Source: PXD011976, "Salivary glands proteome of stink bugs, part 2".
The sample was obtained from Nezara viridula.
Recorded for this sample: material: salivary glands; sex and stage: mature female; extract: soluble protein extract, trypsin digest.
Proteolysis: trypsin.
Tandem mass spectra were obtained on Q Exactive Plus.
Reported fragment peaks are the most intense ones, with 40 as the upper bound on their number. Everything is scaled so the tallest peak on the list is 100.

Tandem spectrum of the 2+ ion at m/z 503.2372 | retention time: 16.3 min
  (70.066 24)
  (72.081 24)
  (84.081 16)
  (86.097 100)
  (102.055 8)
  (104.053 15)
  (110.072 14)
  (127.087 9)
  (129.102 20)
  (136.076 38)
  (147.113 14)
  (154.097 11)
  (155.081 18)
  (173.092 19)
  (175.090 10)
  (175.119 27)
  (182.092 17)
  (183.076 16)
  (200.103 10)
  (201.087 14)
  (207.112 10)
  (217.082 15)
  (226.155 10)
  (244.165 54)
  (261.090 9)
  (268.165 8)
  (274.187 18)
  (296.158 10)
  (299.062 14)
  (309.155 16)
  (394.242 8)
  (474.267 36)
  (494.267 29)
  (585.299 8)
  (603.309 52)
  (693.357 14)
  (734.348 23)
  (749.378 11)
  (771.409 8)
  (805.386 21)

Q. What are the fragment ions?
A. 175.12 [y1]; 274.19 [y2]; 474.27 [y4]; 603.31 [y5]; 734.35 [y6]; 805.39 [y7]; 201.09 [b2]; 585.30 [y5-18]; 183.08 [b2-18]; 102.06 [a1]; 173.09 [a2]; 72.08 [Imm-V]; 104.05 [Imm-M]

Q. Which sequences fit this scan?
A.
#1 EAAMEAEVR: high

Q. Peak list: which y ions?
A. y1, y2, y4, y5, y6 and y7.

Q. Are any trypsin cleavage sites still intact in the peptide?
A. None present.

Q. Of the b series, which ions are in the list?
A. b2.

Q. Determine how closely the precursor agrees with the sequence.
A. The calculated m/z is 503.2371, so the error is +0.2 ppm.